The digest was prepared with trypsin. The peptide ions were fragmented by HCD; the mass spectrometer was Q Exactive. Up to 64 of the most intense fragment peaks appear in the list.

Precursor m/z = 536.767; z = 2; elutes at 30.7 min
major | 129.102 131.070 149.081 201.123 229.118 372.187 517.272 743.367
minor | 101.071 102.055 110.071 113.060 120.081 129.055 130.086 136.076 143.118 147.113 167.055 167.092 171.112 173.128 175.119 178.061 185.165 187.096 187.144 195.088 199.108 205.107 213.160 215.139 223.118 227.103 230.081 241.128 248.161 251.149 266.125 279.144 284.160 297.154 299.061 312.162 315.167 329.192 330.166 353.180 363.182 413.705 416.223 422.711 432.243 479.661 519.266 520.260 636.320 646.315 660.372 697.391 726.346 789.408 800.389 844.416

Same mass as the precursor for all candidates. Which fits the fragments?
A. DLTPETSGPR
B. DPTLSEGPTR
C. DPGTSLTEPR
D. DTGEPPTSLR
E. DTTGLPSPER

Choice A (DLTPETSGPR).

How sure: almost certain
Fragment matches:
imm. E	102.055
internal-TP-CO	171.112
y1	175.119
internal-LT-CO	187.144
internal-TP	199.108
a2	201.123
internal-LT	215.139
internal-PE	227.103
b2	229.118
y3	329.192
b3	330.166
y7-H2O++	363.182
y7++	372.187
y8-H2O++	413.705
y4	416.223
y8++	422.711
y5	517.272
y6	646.315
y7-NH3	726.346
y7	743.367
y8	844.416